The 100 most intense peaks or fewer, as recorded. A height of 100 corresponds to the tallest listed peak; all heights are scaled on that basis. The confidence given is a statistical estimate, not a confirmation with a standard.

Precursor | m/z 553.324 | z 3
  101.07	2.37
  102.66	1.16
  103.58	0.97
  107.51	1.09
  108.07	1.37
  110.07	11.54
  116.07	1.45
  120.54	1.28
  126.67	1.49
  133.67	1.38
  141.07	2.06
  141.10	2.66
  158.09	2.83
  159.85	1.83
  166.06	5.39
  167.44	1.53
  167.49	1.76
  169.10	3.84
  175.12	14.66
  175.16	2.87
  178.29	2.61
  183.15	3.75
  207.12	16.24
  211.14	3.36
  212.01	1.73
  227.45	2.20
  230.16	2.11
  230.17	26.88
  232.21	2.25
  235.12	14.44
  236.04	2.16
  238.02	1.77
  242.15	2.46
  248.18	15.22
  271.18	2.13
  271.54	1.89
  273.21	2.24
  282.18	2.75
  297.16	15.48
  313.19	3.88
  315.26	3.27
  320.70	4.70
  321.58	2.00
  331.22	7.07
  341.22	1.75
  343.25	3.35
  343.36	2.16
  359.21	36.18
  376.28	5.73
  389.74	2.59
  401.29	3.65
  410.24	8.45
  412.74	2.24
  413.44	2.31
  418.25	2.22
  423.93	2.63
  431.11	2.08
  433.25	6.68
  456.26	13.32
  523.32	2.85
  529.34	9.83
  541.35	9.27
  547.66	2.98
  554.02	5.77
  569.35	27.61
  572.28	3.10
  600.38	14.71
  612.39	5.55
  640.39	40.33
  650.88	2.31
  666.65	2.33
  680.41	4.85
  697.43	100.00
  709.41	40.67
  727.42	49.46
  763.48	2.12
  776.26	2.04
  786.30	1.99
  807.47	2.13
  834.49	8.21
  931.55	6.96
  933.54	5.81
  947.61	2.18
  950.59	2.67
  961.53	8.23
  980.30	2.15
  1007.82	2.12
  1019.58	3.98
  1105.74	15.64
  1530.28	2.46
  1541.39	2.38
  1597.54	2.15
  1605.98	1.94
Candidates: {"[TMT6plex]-EPLASPHPAQLLR": 0.99}
Modified residues: a TMT 6/10/11-plex tag on the N-terminus
Molecular formula: C72[13C]4H125N20[15N]O20
Theoretical neutral mass: 1656.9514 Da
Matched intensity: 76%
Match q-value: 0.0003
Neutral mass: 1656.950 Da
Peak annotations: y1+ = 175.12 | y3+ = 401.29 | y4+ = 529.34 | y5+ = 600.38 | y6+ = 697.43 | y7+ = 834.49 | y8+ = 931.55 | b1+ = 359.21 | b2+ = 456.26 | b3+ = 569.35 | b4+ = 640.39 | b5+ = 727.42 | b7+ = 961.53 | y1-NH3+ = 158.09 | y2-NH3+ = 271.18 | y6-NH3+ = 680.41 | b5-H2O+ = 709.41 | a1+ = 331.22 | a3+ = 541.35 | a4+ = 612.39 | a7+ = 933.54 | PA-CO internal = 141.10 | PA internal = 169.10 | PL-CO internal = 183.15 | PH-CO internal = 207.12 | PL internal = 211.14 | PH internal = 235.12 | QL internal = 242.15 | PLA internal = 282.18 | PAQ internal = 297.16 | AQL internal = 313.19 | PAQL internal = 410.24 | PAQLL internal = 523.32 | imm(Q) = 101.07 | imm(H) = 110.07 | tag ion = 230.17

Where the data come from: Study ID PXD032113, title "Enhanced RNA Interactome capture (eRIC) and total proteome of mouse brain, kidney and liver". Material from Mus musculus was analysed. Conditions of this sample: strain: C57BL/6J; genotype: wild type. For digestion, trypsin was used. The spectra were recorded on Orbitrap Fusion Lumos.